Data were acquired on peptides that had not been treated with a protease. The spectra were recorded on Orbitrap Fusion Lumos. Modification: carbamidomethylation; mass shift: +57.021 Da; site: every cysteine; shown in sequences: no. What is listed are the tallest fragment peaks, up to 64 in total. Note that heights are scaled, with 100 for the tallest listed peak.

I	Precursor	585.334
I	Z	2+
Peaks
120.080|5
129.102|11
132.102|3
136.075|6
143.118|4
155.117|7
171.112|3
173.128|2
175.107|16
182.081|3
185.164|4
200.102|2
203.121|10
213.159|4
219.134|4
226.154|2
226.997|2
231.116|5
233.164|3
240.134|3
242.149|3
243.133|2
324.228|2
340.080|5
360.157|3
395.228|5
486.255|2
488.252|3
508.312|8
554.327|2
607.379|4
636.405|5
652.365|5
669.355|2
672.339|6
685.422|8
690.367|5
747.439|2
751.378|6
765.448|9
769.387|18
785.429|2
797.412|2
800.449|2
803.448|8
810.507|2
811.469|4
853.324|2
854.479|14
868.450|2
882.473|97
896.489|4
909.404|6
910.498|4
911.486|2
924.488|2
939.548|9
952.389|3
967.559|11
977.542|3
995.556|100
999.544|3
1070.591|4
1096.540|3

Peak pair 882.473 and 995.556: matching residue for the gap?
The observed gap, 113.083, agrees with the residue mass of leucine or isoleucine (L/I), 113.084.

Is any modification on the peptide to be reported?
No, none.

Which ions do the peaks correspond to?
175.107 (y2); 810.507 (y8); 939.548 (y9); 1070.591 (y10); 231.116 (b2); 360.157 (b3); 488.252 (b4); 672.339 (b6); 769.387 (b7); 882.473 (b8); 995.556 (b9); 751.378 (b7-H2O); 977.542 (b9-H2O); 203.121 (a2); 854.479 (a8); 967.559 (a9); 185.164 (internal LV-CO); 213.159 (internal LV); 226.154 (internal KP); 324.228 (internal PLL); 395.228 (internal PSPL); 508.312 (internal PSPLL); 607.379 (internal PSPLLV)

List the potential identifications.
VMEKPSPLLVG
How sure: 0.99
Next best: n/a

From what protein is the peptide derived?
Ras GTPase-activating protein-binding protein 1 (G3BP1, Q13283, Homo sapiens), residues 2 to 12; the same sequence is also encoded elsewhere (other genes: 1).